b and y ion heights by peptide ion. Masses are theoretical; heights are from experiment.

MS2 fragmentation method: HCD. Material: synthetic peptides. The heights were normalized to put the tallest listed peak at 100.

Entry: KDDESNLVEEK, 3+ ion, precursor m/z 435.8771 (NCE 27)
147.113: 34 "y1", 203.103: 4 "y3 2+", 244.129: 10 "b2", 252.637: 10 "y4 2+", 276.155: 39 "y2", 288.119: 3 "b5 2+", 309.179: 4 "y5 2+", 359.156: 10 "b3", 405.198: 60 "y3", 488.199: 23 "b4"
504.266: 100 "y4", 575.231: 19 "b5", 617.350: 25 "y5", 689.274: 53 "b6", 731.393: 4 "y6", 802.358: 18 "b7"

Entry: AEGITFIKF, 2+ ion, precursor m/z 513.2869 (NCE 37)
166.086: 14 "y1", 201.087: 80 "b2", 258.108: 63 "b3", 294.181: 100 "y2", 371.193: 2 "b4", 407.265: 23 "y3", 472.240: 1 "b5", 554.334: 13 "y4", 619.309: 2 "b6", 655.381: 26 "y5"
768.465: 3 "y6", 825.487: 23 "y7", 954.529: 2 "y8"

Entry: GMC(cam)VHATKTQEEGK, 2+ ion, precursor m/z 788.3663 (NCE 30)
204.134: 54 "y2", 333.177: 32 "y3", 349.100: 85 "b3", 462.219: 7 "y4", 564.786: 80 "y10 2+", 585.227: 68 "b5", 614.320: 29 "y11 2+", 656.264: 69 "b6", 686.803: 35 "b12 2+", 691.326: 45 "y6"
694.335: 60 "y12 2+", 715.314: 11 "b13 2+", 757.312: 26 "b7", 759.856: 10 "y13 2+", 819.421: 29 "y7", 885.407: 13 "b8", 920.468: 72 "y8", 991.505: 96 "y9", 1114.513: 9 "b10", 1128.564: 100 "y10"
1227.633: 11 "y11", 1243.556: 13 "b11", 1372.598: 13 "b12"

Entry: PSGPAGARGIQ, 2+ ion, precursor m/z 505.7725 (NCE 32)
147.076: 11 "y1", 185.092: 28 "b2", 242.114: 11 "b3", 385.219: 19 "y8 2+", 410.203: 3 "b5", 413.730: 6 "y9 2+", 432.738: 4 "b10 2+", 473.283: 2 "y4", 544.320: 6 "y5", 601.342: 29 "y6"
672.379: 25 "y7", 751.385: 2 "b9", 769.432: 35 "y8", 826.453: 80 "y9", 864.469: 4 "b10", 913.485: 100 "y10"

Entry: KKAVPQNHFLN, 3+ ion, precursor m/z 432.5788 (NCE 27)
129.102: 14 "b2 2+", 133.061: 100 "y1", 214.155: 3 "b4 2+", 246.145: 8 "y2", 257.197: 8 "b2", 262.681: 8 "b5 2+", 326.711: 6 "b6 2+", 328.234: 2 "b3", 383.732: 1 "b7 2+", 427.303: 23 "b4"
435.217: 13 "y7 2+", 452.262: 41 "b8 2+", 525.796: 75 "b9 2+", 530.272: 2 "y4", 582.338: 77 "b10 2+", 584.317: 3 "y10 2+", 644.315: 7 "y5", 766.457: 2 "b7", 772.374: 2 "y6", 869.426: 3 "y7"
903.516: 2 "b8"